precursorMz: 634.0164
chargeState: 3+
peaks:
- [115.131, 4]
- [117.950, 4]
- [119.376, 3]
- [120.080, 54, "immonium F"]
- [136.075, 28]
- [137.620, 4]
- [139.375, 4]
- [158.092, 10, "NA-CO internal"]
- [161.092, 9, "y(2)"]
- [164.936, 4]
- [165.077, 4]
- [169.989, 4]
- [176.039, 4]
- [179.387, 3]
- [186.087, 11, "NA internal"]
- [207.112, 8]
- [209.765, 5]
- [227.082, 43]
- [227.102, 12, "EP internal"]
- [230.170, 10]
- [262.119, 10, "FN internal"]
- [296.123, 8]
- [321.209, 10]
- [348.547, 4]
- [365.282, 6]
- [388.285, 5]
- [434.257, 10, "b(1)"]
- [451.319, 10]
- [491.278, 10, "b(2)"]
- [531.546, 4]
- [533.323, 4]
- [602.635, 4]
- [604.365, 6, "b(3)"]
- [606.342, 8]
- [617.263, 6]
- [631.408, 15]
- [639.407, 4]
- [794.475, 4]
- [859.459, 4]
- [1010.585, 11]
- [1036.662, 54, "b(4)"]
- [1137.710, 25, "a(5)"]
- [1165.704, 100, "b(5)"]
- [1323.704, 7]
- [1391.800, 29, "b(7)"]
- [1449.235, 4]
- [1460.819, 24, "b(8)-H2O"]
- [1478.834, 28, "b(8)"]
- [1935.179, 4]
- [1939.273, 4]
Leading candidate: (+304.21)-EGIK(+304.21)EPESFNAA (prob. 0.99)
Calculated mass: 1899.0235 Da; Share of listed intensity explained: 61%; Bond coverage: 8 of 11; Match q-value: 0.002; Protein match: Reticulon-4 (Rtn4, Q9JK11); Order not fixed by the main ion series: P6-E7, F9-N10

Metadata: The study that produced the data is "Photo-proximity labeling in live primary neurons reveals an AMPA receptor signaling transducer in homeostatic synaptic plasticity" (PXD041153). The sample was obtained from Rattus norvegicus. Photo-proximity labeling with antibody-conjugated flavin photocatalysts was used in live primary rat neurons to biotinylate and recover proteins near the GluA1 subunit of AMPA receptors. Enriched proteins were quantified by TMT multiplexed proteomics to find interactors, leading to a calcium sensor involved in homeostatic plasticity. Experimental condition: material: primary neurons. Digestion protease: trypsin. Data were collected on Orbitrap Exploris 480. Fragment m/z values are singly charged equivalents where a charge could be assigned, and as recorded otherwise.